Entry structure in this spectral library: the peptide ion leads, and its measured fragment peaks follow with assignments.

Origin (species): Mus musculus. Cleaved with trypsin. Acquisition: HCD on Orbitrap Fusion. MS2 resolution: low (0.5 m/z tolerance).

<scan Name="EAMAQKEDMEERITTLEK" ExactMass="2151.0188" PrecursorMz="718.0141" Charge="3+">
<mass_to_charge>129.14 130.09 147.10 173.05 175.16 183.12 200.17 201.20 203.10 240.14 258.10 276.21 314.17 315.10 332.15 357.09 385.11 389.23 403.18 430.42 436.82 490.22 494.28 495.49 527.46 531.38 543.50 561.43 578.98 596.29 607.84 625.56 636.36 651.79 675.17 675.90 706.36 712.19 712.91 747.63 802.61 811.64 866.67 867.59 873.69 875.77 903.56 905.34 911.18 912.13 976.66 994.79 1003.70 1004.57 1012.16 1013.14 1075.62 1076.64 1103.60 1121.63 1122.63 1131.77 1132.40 1154.61 1200.66 1206.74 1218.63 1219.64 1249.67 1250.75 1311.79 1320.66 1346.72 1347.71 1348.64 1365.60 1475.81 1476.80</mass_to_charge>
<ab>0.330 0.215 0.300 0.211 0.077 0.108 0.071 0.326 0.091 0.107 0.149 0.101 0.162 0.049 0.139 0.043 0.075 0.044 0.051 0.053 0.056 0.058 0.051 0.212 0.052 0.046 0.052 0.062 0.065 0.061 0.168 0.274 0.138 0.456 0.198 0.126 0.148 1.000 0.800 0.245 0.173 0.486 0.186 0.179 0.202 0.313 0.175 0.120 0.460 0.144 0.310 0.125 0.173 0.167 0.054 0.080 0.066 0.050 0.033 0.025 0.021 0.025 0.021 0.021 0.027 0.051 0.025 0.034 0.032 0.019 0.012 0.017 0.033 0.032 0.027 0.016 0.017 0.018</ab>
<ion>"y1-H2O" "" "y1" "a2" "" "b2-H2O" "" "b2" "" "" "y2-H2O" "y2" "b3-H2O" "" "b3" "" "" "y3" "b4" "" "" "y4" "" "y8++" "" "b5" "" "" "" "" "y15+++" "y10++" "" "y16+++" "y17+++" "" "" "precursor-H2O+++" "" "y12++" "y13-H2O++" "y13++" "y14-H2O++" "" "b15-H2O++" "y14++" "b8" "" "y15++" "" "y16++" "b17-H2O++" "b17++" "" "y17++" "" "" "" "" "" "" "" "" "" "" "" "" "" "y10" "y10 13C" "" "" "y11-H2O" "y11-H2O 13C" "" "" "" ""</ion>
</scan>
Reliability: very high, 99%

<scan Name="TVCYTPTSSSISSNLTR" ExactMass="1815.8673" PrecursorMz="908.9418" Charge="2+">
<mass_to_charge>129.09 136.11 171.13 173.14 175.13 199.14 201.15 239.12 257.19 266.13 267.05 286.14 304.15 350.10 360.13 363.24 368.14 369.22 405.22 433.15 439.20 449.23 451.15 467.22 523.18 532.19 540.32 550.26 568.27 590.43 616.54 625.43 662.41 666.85 675.94 677.40 747.58 748.58 762.40 790.42 791.41 792.47 800.13 835.52 877.48 878.51 890.56 891.58 900.19 964.55 965.56 993.79 1036.17 1043.52 1044.53 1051.57 1052.59 1055.65 1100.93 1138.97 1152.62 1153.60 1154.69 1162.46 1213.69 1231.63 1232.65 1249.68 1250.69 1251.65 1306.65 1332.73 1350.72 1351.75 1513.72 1617.73</mass_to_charge>
<ab>0.044 0.034 0.028 0.168 0.044 0.025 0.133 0.042 0.023 0.032 0.043 0.024 0.144 0.043 0.026 0.025 0.074 0.028 0.028 0.055 0.039 0.028 0.064 0.065 0.027 0.050 0.027 0.092 0.065 0.028 0.028 0.187 0.081 0.037 0.071 0.090 0.032 0.041 0.019 0.059 0.029 0.018 0.028 0.025 0.091 0.031 0.038 0.039 0.103 0.098 0.034 0.076 0.021 0.025 0.027 0.102 0.051 0.015 0.013 0.016 0.063 0.031 0.034 0.014 0.016 0.041 0.034 1.000 0.410 0.030 0.022 0.010 0.132 0.083 0.014 0.012</ab>
<ion>"" "Imm-Y" "" "a2" "y1" "" "b2" "" "" "" "" "b3-H2O" "b3" "" "" "" "" "" "" "" "a4" "b4-H2O" "" "b4" "" "" "a5" "b5-H2O" "b5" "y5" "" "y12++" "" "" "y13++" "y6" "" "" "" "y7" "y7 13C" "" "" "b8-H2O" "y8" "y8 13C" "" "" "precursor-H2O++" "y9" "y9 13C" "" "" "" "" "y10" "y10 13C" "" "" "" "y11" "y11 13C" "" "" "" "y12-H2O" "" "y12" "y12 13C" "" "" "y13-H2O" "y13" "y13 13C" "" ""</ion>
</scan>
Reliability: very high, 99%

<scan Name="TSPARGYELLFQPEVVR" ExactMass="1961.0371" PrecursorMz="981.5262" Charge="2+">
<mass_to_charge>120.25 129.14 159.07 175.16 187.16 197.21 201.17 214.21 227.16 242.17 258.16 272.20 326.24 341.16 343.21 362.21 371.25 373.23 412.28 426.22 454.32 474.30 491.26 498.40 513.29 544.43 567.54 570.27 582.48 599.45 600.31 628.55 644.34 647.37 682.42 696.51 713.43 715.47 760.69 789.28 794.62 795.75 872.91 874.60 879.38 880.80 887.73 896.28 959.46 960.22 973.26 979.15 1010.53 1030.54 1050.82 1054.37 1057.77 1083.66 1100.71 1101.58 1109.54 1131.95 1135.52 1142.60 1220.10 1231.68 1232.66 1235.66 1262.45 1263.43 1307.81 1347.74 1350.89 1352.61 1353.55 1363.70 1404.86 1405.78 1418.37 1439.74 1449.83 1450.86 1519.52 1543.27 1554.69 1588.13 1589.77 1590.83 1653.42 1668.17 1689.96 1760.08 1787.86 1789.01</mass_to_charge>
<ab>0.164 0.453 0.164 0.487 0.192 0.182 0.151 0.266 0.181 0.148 0.150 0.218 0.128 0.104 0.196 0.127 0.145 0.204 0.115 0.127 0.110 0.108 0.135 0.165 0.218 0.144 0.124 0.141 0.173 0.213 0.100 0.112 0.146 0.191 0.200 0.149 0.151 0.215 0.169 0.168 0.183 0.238 0.327 0.217 0.308 0.237 0.263 0.222 0.517 0.570 0.645 1.000 0.258 0.237 0.219 0.224 0.383 0.215 0.319 0.253 0.205 0.262 0.238 0.190 0.170 0.177 0.148 0.189 0.198 0.141 0.112 0.154 0.110 0.120 0.099 0.254 0.032 0.056 0.053 0.036 0.109 0.071 0.017 0.012 0.013 0.015 0.033 0.026 0.017 0.015 0.017 0.012 0.015 0.020</ab>
<ion>"Imm-F" "" "" "y1" "" "" "" "" "" "" "a3" "" "" "" "" "" "" "y3" "" "" "" "" "" "" "b5" "" "" "b6" "" "y5" "y5 13C" "" "" "" "" "" "" "b7-H2O" "" "" "" "" "" "y7" "" "" "y15++" "" "" "" "" "" "" "" "" "" "" "y9-NH3" "y9" "y9 13C" "" "" "" "" "" "" "" "b11" "" "" "" "" "" "" "" "b12" "" "" "" "" "y12" "y12 13C" "" "" "" "" "b14" "b14 13C" "" "" "" "" "b16" "b16 13C"</ion>
</scan>
Reliability: high, 95%

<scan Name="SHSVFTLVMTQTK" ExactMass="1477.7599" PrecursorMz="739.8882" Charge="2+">
<mass_to_charge>129.16 136.10 147.11 175.10 195.12 197.10 208.08 225.11 248.19 249.16 277.17 294.15 312.16 313.19 359.24 371.28 376.26 393.18 411.21 425.25 440.18 441.14 463.45 477.32 519.82 530.33 548.35 553.35 558.34 559.18 601.60 608.39 665.51 666.38 667.35 696.59 707.43 722.46 730.76 731.46 812.44 820.50 821.58 843.43 871.58 872.46 921.58 922.55 925.48 926.48 927.43 993.62 1002.40 1003.42 1038.55 1039.58 1068.64 1069.59 1106.61 1107.58 1108.61 1150.77 1167.71 1168.66 1201.62 1202.61 1236.64 1237.66 1254.71 1255.73 1304.66 1330.40 1331.71 1333.75 1349.73 1350.71</mass_to_charge>
<ab>0.199 0.118 0.082 0.088 0.072 0.146 0.152 1.000 0.113 0.257 0.328 0.216 0.379 0.053 0.058 0.058 0.078 0.223 0.136 0.066 0.159 0.061 0.049 0.176 0.105 0.092 0.044 0.050 0.091 0.043 0.218 0.219 0.079 0.079 0.108 0.123 0.242 0.123 0.228 0.152 0.072 0.129 0.074 0.054 0.115 0.058 0.215 0.107 0.308 0.186 0.070 0.055 0.048 0.044 0.175 0.120 0.374 0.226 0.030 0.049 0.029 0.029 0.235 0.141 0.158 0.107 0.139 0.094 0.507 0.338 0.013 0.019 0.023 0.015 0.011 0.014</ab>
<ion>"y1-H2O" "" "y1" "" "" "a2" "b2-NH3" "b2" "y2" "" "" "b3-H2O" "b3" "" "y3-NH3" "" "y3" "b4-H2O" "b4" "" "" "" "" "y4" "" "a5" "" "" "b5" "b5 13C" "" "y5" "" "" "" "y12++" "y6" "" "precursor-H2O++" "" "" "y7" "y7 13C" "a8" "b8" "b8 13C" "y8" "y8 13C" "" "" "" "" "" "" "" "" "y9" "y9 13C" "" "" "" "y10-NH3" "y10" "y10 13C" "" "" "y11-H2O" "" "y11" "y11 13C" "" "" "" "" "" ""</ion>
</scan>
Reliability: very high, 99%

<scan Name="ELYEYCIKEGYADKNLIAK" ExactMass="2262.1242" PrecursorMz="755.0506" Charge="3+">
<mass_to_charge>129.10 130.09 136.11 147.08 159.10 171.14 201.15 215.19 218.19 243.14 244.19 293.14 331.19 338.21 358.41 360.21 361.14 388.21 401.32 406.20 444.20 456.38 488.44 490.24 517.26 558.34 559.32 566.03 574.55 577.38 613.63 668.80 674.53 675.26 686.64 695.45 705.19 746.68 749.38 783.58 801.57 864.89 865.68 872.59 873.73 876.46 900.64 901.71 920.52 929.72 930.63 933.71 1000.60 1011.23 1012.18 1038.71 1045.89 1092.64 1100.91 1107.74 1108.74 1145.62 1160.58 1173.59 1208.70 1214.74 1221.66 1222.66 1223.68 1255.03 1302.72 1308.66 1311.68 1312.66 1349.78 1350.77 1452.86 1463.73 1469.60 1510.73 1512.77 1514.06</mass_to_charge>
<ab>0.449 0.193 0.787 0.293 0.422 0.242 0.180 0.788 0.208 0.362 0.152 0.299 0.120 0.096 0.106 0.102 0.126 0.206 0.081 0.082 0.082 0.100 0.086 0.098 0.154 0.095 0.123 0.098 0.096 0.134 0.151 0.219 0.262 0.259 0.168 0.179 0.310 0.263 0.646 0.434 0.187 0.503 0.748 0.207 0.330 0.193 0.353 0.206 0.191 0.693 0.357 0.269 0.161 1.000 0.397 0.225 0.177 0.162 0.094 0.102 0.117 0.072 0.071 0.078 0.052 0.051 0.140 0.115 0.046 0.048 0.083 0.048 0.132 0.103 0.057 0.058 0.012 0.012 0.014 0.014 0.010 0.013</ab>
<ion>"y1-H2O" "" "Imm-Y" "y1" "" "" "y2-NH3" "a2" "y2" "b2" "" "" "y3" "" "" "" "" "b3-H2O" "y7++ or b6++" "b3" "y4" "" "y13+++" "" "b4-H2O" "y5" "" "" "" "b9-H2O++ or y15+++" "" "" "y17+++" "y12++" "y6" "" "" "" "precursor-H2O+++" "y14++" "y7" "y15++" "" "y8" "" "" "" "" "y16-H2O++" "y16++" "" "" "" "y17++" "" "" "" "y10" "" "" "" "" "" "" "" "" "y11" "y11 13C" "" "" "" "" "" "" "y12" "y12 13C" "" "" "" "" "" ""</ion>
</scan>
Reliability: very high, 99%